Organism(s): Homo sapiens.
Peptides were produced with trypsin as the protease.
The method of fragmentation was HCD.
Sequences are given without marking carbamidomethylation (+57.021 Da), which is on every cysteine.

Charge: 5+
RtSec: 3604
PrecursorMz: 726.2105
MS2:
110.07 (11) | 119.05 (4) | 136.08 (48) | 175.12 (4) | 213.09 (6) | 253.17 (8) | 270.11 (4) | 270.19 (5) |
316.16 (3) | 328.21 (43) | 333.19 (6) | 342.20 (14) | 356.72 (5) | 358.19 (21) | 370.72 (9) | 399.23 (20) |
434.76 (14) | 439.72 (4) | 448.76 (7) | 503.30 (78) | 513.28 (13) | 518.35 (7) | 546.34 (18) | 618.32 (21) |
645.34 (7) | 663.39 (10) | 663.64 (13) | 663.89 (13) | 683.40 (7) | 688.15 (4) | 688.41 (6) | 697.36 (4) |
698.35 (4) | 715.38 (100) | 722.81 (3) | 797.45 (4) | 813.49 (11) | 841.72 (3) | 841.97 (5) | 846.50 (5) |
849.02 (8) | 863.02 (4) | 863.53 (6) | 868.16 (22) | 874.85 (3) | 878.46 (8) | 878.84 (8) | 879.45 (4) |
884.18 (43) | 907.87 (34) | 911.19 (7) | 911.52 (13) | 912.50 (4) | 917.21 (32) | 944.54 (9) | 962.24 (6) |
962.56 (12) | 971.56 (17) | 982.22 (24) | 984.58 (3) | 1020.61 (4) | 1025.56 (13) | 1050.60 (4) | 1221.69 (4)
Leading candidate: LRIYHGGVEPSLRKVVWRYLLNVYPDGLTGR
Conf.: 0.90
Lower-ranked matches: -
Molecular formula: C168H264N48O42; Monoisotopic mass: 3625.9998 Da; Precursor error: +4.5 ppm; Share of listed intensity explained: 67%; From protein: TBC1 domain family member 25 (TBC1D25, Q3MII6); Organism: Homo sapiens
Labelled peaks: 110.07 is imm(H), 136.08 is imm(Y), 175.12 is y1, 213.09 is int(PD), 253.17 is b2-NH3, 270.11 is int(PDG), 270.19 is b2, 316.16 is y3-NH3, 333.19 is y3, 342.20 is b5(2+), 358.19 is y7(2+), 370.72 is b6(2+), 399.23 is b7(2+), 439.72 is y8(2+), 448.76 is b8(2+), 503.30 is y5, 513.28 is b9(2+), 518.35 is a4, 546.34 is b4, 618.32 is y6, 683.40 is b5, 697.36 is y7-H2O, 698.35 is y7-NH3, 715.38 is y7, 722.81 is precursor-NH3(5+), 797.45 is b7, 868.16 is y22(3+), 884.18 is b22(3+), 917.21 is b23(3+), 971.56 is b24(3+), 982.22 is y26(3+), 1025.56 is b9